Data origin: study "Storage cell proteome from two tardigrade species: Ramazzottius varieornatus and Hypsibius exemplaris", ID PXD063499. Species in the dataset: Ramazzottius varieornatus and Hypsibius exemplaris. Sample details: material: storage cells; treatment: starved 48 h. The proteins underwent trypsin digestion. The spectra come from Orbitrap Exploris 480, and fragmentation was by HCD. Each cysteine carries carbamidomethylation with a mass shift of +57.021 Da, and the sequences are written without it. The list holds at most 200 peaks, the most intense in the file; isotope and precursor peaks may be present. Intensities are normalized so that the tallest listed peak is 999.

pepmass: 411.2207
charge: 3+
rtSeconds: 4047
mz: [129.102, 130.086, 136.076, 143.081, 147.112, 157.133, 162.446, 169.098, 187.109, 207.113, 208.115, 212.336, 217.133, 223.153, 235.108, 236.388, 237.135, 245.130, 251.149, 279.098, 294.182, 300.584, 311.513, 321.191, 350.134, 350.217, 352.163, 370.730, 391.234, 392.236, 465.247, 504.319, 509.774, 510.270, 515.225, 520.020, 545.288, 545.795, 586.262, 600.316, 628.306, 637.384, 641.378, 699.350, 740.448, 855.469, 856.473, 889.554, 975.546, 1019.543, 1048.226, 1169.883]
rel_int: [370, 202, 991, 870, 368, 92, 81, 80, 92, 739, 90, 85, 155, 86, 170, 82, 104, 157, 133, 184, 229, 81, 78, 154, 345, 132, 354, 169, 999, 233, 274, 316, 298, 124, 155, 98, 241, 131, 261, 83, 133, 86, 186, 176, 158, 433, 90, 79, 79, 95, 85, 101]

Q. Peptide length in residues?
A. Number of residues: 11.

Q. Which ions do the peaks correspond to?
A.
mz,ion
129.102,y1-H2O
130.086,y1-NH3
136.076,imm. Y
143.081,b2
147.112,y1
207.113,int. AY-CO
208.115,int. AY-CO 13C
217.133,int. PF-CO
235.108,int. AY
237.135,int. VH
245.130,int. PF
251.149,int. HI
279.098,int. YD
294.182,y2
321.191,y5++
350.134,int. AYD
350.217,int. VHI
352.163,int. DVH
370.730,y6++
391.234,y3
392.236,y3 13C
465.247,int. DVHI
504.319,y4
509.774,y8++
515.225,int. YDVH
545.288,y9++
545.795,y9++ 13C
641.378,y5
740.448,y6
855.469,y7
856.473,y7 13C

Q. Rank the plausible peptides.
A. AAAYDVHIPFK, firm, 99%

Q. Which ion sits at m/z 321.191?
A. The peak at m/z 321.191 comes from y5++, that is, the last 5 residues (HIPFK), charge 2+.